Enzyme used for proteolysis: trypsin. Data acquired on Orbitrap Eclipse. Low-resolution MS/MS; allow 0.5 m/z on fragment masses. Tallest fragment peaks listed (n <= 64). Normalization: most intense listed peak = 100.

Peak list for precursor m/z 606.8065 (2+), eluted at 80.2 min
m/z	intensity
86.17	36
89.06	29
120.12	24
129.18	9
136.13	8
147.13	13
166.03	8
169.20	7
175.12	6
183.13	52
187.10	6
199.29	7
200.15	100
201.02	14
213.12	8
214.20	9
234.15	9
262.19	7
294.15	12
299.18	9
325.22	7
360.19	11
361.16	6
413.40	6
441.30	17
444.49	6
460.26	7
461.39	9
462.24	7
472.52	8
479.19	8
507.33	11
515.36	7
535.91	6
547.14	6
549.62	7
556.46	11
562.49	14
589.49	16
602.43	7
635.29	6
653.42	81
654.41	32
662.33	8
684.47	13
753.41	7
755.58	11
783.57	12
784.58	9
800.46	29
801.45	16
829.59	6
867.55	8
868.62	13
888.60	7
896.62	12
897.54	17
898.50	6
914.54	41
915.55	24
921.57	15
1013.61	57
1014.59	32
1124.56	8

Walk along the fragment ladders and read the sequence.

The precursor appears at m/z 606.8065 with charge 2+; its neutral mass is 1211.598 Da.

y ladder as read from the C-terminus, with water plus a proton (19.018) as the base:
y1 147.13: +128.11 = K/Q
y2 294.15: +147.02 = F
y3 441.30: +147.15 = F
y4 556.46: +115.16 = D
y5 653.42: +96.96 = P
y6 800.46: +147.04 = F
y7 914.54: +114.08 = N
y8 1013.61: +99.07 = V
Last y ion to MH+: 199.00 = a gap that fits A + K/Q (order open)

Take a proton (1.007) as the start and read the b series from the N-terminus:
b2 200.15: +199.14 = a gap that fits A + K/Q (order open)
b3 299.18: +99.03 = V
b4 413.40: +114.22 = N

These steps get as far as <199.14>VNFPDFF(K/Q), leaving the gaps open.

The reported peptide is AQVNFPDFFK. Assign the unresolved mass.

The gap of 199.14 is AQ, calculated 199.096.
The peptide's calculated mass is 1211.598 Da.

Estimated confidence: 0.99
Fragment annotation: 147.13 [y1], 294.15 [y2], 441.30 [y3], 556.46 [y4], 653.42 [y5], 800.46 [y6], 914.54 [y7], 1013.61 [y8], 507.33 [y8²⁺], 200.15 [b2], 299.18 [b3], 413.40 [b4], 129.18 [y1-H2O], 635.29 [y5-H2O], 897.54 [y7-NH3], 1124.56 [y9-NH3], 562.49 [y9-H2O²⁺], 183.13 [b2-NH3], 120.12 [imm(F)], 654.41 [y5+i], 801.45 [y6+i], 898.50 [y7-NH3+i], 915.55 [y7+i], 1014.59 [y8+i]